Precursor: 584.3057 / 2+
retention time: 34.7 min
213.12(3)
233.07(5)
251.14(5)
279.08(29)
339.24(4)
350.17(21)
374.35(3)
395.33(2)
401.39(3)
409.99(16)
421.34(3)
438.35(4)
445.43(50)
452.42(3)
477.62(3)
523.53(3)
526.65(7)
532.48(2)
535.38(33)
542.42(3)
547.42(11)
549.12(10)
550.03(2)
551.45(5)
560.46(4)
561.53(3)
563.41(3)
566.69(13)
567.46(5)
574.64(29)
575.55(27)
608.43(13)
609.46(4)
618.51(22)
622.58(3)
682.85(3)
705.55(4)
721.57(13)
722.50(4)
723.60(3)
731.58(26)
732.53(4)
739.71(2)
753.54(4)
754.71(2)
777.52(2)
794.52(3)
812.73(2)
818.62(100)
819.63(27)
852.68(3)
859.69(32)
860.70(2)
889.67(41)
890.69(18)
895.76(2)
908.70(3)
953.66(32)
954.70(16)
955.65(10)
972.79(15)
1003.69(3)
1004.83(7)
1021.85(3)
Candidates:
* YDAPIYANLK, 99%
Modified residues: none; Monoisotopic mass: 1166.5972 Da; Precursor mass error: -0.3 ppm; Intensity explained: 49%; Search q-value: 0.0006; Observed mass: 1166.597 Da; Residues whose order the peaks leave open: Y1-D2, N8-K10
Peak assignments: 251.14 = a2, 279.08 = b2, 350.17 = b3, 374.35 = y3, 409.99 = y7^2+, 445.43 = y4, 542.42 = b5-H2O, 560.46 = b5, 608.43 = y5, 609.46 = y5 isotope, 705.55 = b6-H2O, 721.57 = y6, 722.50 = y6 isotope, 794.52 = b7, 818.62 = y7, 819.63 = y7 isotope, 889.67 = y8, 890.69 = y8 isotope, 1003.69 = b9-H2O

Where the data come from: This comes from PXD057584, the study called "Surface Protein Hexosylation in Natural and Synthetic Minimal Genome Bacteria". Species in the dataset: Mycoplasmoides genitalium G37 and Mycoplasma mycoides subsp. capri str. GM12. Enzyme used for proteolysis: trypsin. Instrument for these spectra: LTQ Orbitrap Velos Pro. Low-resolution MS/MS; allow 0.5 m/z on fragment masses.